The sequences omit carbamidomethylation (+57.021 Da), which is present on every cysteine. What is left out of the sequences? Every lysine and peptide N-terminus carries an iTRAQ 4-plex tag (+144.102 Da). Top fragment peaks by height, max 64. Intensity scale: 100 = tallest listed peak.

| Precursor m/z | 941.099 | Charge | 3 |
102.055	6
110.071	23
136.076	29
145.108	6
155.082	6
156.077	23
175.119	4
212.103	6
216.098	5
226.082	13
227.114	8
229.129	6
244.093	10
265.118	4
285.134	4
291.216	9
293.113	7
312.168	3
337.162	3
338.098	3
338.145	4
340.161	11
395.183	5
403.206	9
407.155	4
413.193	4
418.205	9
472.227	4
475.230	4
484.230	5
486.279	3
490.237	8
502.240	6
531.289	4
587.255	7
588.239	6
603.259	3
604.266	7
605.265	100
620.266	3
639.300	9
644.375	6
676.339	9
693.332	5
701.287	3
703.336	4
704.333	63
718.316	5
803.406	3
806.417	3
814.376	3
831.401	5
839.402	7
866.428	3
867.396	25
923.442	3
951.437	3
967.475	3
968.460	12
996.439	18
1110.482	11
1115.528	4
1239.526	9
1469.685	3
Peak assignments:
- 156.077: y(1) +H
- 227.114: y(2) +A
- 502.240: y(4) +FQ
- 639.300: y(5) +H
- 866.428: y(7) +NL
- 967.475: y(8) +T
- 1469.685: y(13)
- 403.206: b(3) +SGN
- 490.237: b(4) +S
- 605.265: b(5) +D
- 704.333: b(6) +V
- 867.396: b(7) +Y
- 996.439: b(8) +E
- 1110.482: b(9) +N
- 1239.526: b(10) +E
- 337.162: y(3)-H2O
- 338.145: y(3)-NH3
- 484.230: y(4)-H2O
- 472.227: b(4)-H2O
- 587.255: b(5)-H2O
- 588.239: b(5)-NH3
- 676.339: a(6)
- 839.402: a(7)
- 155.082: internal PG
- 212.103: internal PGG
- 216.098: internal TN
- 226.082: internal EN-H2O
- 244.093: internal EN
- 265.118: internal YT
- 285.134: internal HF
- 293.113: internal YE
- 340.161: internal PGGQ
- 407.155: internal YEN
- 413.193: internal HFQ
- 102.055: imm E
- 110.071: imm H
- 136.076: imm Y
- 145.108: whole tag
Top candidate: SGNSDVYENEIPGGQYTNLHFQAH, 99%
Formula: C120[13C]3H177N34[15N]O42
Theoretical neutral mass: 2820.2861 Da
Share of listed intensity explained: 79%
Bond coverage: 15 of 23
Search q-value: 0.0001
Residues the ladder does not order: S1-N3, P12-Y16, N18-L19, F21-Q22

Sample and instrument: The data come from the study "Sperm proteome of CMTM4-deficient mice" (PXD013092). The origin of the sample is Mus musculus. Experimental condition: material: sperm; itraq mix: Cmtm4 knockout and wild type. Peptides were generated by digestion with trypsin. The mass spectrometer used for acquisition was Q Exactive.